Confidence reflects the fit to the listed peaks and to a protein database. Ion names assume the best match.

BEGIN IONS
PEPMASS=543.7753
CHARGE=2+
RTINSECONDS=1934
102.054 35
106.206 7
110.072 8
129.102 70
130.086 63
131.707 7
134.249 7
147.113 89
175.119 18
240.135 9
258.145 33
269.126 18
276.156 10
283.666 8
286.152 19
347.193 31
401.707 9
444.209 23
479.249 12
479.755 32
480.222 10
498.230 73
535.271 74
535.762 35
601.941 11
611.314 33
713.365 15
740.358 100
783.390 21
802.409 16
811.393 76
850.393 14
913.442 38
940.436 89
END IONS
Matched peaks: 102.054 a(1); 129.102 y(1)-H2O; 130.086 y(1)-NH3; 147.113 y(1); 258.145 y(2)-H2O; 269.126 b(2)-NH3; 276.156 y(2); 286.152 b(2); 347.193 y(3); 479.249 y(8)++; 480.222 b(4)-H2O; 498.230 b(4); 611.314 b(5); 740.358 b(6); 783.390 y(7)-H2O; 811.393 b(7); 940.436 b(8)
Plausible peptides:
1. ERPDLEAEK: 99%
Molecular formula: C45H75N13O18
Matched intensity: 70%
Cleavages seen: 7 of 8
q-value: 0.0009
Protein match: Dynein axonemal heavy chain 7 (Dhc36C, A0A6H2EJG3)
Location: 3109-3117
Measured neutral mass: 1085.536 Da

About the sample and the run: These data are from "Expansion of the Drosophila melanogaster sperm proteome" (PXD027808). Taxonomy: Drosophila melanogaster. Experimental condition: strain: w1118; material: sperm from seminal vesicles; time: 7 days old; medium: cornmeal medium. The digestion used trypsin. Acquired on Q Exactive.